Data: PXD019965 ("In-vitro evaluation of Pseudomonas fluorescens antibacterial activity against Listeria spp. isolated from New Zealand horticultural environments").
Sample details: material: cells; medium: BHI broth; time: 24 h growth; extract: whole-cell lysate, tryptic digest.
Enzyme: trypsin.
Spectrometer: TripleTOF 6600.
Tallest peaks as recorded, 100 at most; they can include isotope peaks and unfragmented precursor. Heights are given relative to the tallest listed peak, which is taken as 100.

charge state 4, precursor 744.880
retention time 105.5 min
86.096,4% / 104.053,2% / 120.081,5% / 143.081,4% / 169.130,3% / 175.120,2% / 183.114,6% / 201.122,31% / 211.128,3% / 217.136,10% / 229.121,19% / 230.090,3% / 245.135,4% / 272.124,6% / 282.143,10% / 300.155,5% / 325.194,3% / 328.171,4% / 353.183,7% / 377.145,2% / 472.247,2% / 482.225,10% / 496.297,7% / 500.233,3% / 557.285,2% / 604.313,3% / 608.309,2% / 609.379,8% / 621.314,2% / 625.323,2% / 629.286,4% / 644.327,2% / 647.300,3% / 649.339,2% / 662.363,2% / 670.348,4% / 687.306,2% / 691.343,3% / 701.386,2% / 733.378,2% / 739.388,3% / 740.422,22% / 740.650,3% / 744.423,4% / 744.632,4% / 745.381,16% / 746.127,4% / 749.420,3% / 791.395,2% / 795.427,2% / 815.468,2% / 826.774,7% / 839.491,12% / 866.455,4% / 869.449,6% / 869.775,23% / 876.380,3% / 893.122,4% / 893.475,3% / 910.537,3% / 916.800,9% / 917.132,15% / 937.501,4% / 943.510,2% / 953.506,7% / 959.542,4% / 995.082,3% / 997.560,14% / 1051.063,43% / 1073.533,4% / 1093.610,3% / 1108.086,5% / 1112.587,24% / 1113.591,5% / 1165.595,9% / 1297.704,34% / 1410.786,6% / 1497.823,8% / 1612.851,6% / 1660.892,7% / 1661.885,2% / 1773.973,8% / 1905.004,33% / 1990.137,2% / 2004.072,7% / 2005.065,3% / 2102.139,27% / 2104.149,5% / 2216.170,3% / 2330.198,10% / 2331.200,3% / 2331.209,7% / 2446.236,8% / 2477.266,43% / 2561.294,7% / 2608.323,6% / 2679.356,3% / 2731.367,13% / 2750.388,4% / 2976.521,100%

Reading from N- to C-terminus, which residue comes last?
Arginine (R)

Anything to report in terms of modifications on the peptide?
No modifications to list.

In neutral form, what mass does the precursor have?
It comes to 2975.491 Da, via (m/z − 1.00728) × 4.

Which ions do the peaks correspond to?
86.096,L/I immonium
104.053,M immonium
120.081,F immonium
143.081,internal AA
175.120,y1
201.122,a2
229.121,b2
272.124,internal AAE
282.143,b3-H2O
300.155,b3
328.171,internal PVM
353.183,b4-H2O
377.145,internal FDN
482.225,b5-H2O
496.297,y4
500.233,b5
604.313,internal PVMLY
609.379,y5
629.286,b6-H2O
647.300,b6
691.343,internal PVMLYS
740.422,y6
749.420,y14++
839.491,y7
869.449,y23+++
876.380,b8
893.122,y24+++
910.537,y8
916.800,y25+++
917.132,y25+++ iso1
997.560,y9
1051.063,y19++
1108.086,y20++
1112.587,y10
1113.591,y10 iso1
1165.595,y21++
1297.704,y12
1410.786,y13
1497.823,y14
1660.892,y15
1661.885,y15 iso1
1773.973,y16
1905.004,y17
2004.072,y18
2005.065,y18 iso1
2330.198,y21
2331.200,y21 iso1
2331.209,y21 iso1
2477.266,y22
2731.367,b25

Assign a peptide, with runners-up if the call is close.
EVAAEFDNPVMLYSIGKDSAVMLHLAR (0.99)

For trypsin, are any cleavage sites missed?
Cleavage was missed after K17, for a total of 1.

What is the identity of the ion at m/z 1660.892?
m/z 1660.892 corresponds to y15, i.e. the last 15 residues (YSIGKDSAVMLHLAR), charge 1+.